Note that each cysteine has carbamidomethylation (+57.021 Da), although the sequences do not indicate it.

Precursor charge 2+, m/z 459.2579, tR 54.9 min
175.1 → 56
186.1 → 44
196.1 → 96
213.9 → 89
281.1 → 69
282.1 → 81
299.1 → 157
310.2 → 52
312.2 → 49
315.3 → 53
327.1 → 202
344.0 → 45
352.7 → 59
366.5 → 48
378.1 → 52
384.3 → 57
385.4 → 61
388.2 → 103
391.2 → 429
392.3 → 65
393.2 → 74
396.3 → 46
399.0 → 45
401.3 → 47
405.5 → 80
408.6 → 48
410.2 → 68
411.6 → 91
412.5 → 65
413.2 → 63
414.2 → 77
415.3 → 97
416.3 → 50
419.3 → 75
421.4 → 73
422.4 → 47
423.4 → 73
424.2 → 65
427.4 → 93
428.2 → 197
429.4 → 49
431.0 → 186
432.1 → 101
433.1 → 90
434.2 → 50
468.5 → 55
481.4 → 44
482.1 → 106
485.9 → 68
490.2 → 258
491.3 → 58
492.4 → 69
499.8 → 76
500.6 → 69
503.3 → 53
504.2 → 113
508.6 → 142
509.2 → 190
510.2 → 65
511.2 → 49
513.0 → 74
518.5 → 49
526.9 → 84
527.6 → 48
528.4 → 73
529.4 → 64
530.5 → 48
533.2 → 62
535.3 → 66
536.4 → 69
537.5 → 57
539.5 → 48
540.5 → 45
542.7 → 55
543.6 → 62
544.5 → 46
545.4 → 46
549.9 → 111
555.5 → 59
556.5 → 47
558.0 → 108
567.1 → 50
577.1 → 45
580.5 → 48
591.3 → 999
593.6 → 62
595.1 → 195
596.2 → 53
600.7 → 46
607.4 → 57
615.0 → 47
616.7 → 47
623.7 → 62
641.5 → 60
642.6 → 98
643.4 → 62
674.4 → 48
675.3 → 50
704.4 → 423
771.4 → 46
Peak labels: 186.1 is a2, 196.1 is b2-H2O, 213.9 is b2, 299.1 is a3, 327.1 is b3, 388.2 is y7^2, 391.2 is y3, 392.3 is y3 13C, 428.2 is b4, 490.2 is y4, 491.3 is y4 13C, 509.2 is b5-H2O, 591.3 is y5, 704.4 is y6, 771.4 is b7
Sequence: (fo)-NAITVPFK - 80%; something else - 20%
Observed mass: 916.501 Da

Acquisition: The study covers Mus musculus and Rattus norvegicus. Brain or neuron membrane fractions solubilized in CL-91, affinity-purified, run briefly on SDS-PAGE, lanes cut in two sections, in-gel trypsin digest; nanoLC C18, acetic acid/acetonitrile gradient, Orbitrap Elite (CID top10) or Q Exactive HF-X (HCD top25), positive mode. Conditions of this sample: material: brain membrane fraction; treatment: affinity purification with anti-GBRG2; method: Orbitrap Elite, CID top10. Digestion was done with trypsin. Low-resolution MS/MS; allow 0.5 m/z on fragment masses.